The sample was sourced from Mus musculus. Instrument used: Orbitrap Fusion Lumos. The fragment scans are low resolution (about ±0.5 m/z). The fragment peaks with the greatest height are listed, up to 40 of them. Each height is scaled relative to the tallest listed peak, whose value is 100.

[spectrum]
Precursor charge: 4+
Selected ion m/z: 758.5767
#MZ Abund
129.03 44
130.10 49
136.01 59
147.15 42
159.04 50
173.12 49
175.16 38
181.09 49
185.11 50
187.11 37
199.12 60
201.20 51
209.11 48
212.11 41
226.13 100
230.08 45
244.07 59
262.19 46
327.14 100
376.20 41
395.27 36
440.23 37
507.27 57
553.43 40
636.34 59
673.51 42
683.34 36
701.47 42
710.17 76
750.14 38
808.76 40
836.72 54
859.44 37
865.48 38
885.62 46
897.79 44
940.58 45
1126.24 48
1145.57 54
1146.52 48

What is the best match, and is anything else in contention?
ENPNDLGGWAAHGDRES(ph)PADLLEMNDK, 99%

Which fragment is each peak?
147.15 → y1
159.04 → imm. W
226.13 → b2-H2O
244.07 → b2
262.19 → y2
376.20 → y3
507.27 → y4
636.34 → y5
683.34 → b6
885.62 → y15^2
897.79 → y24^3 or y25-H3PO4^3
1126.24 → y21-H3PO4^2
1145.57 → y10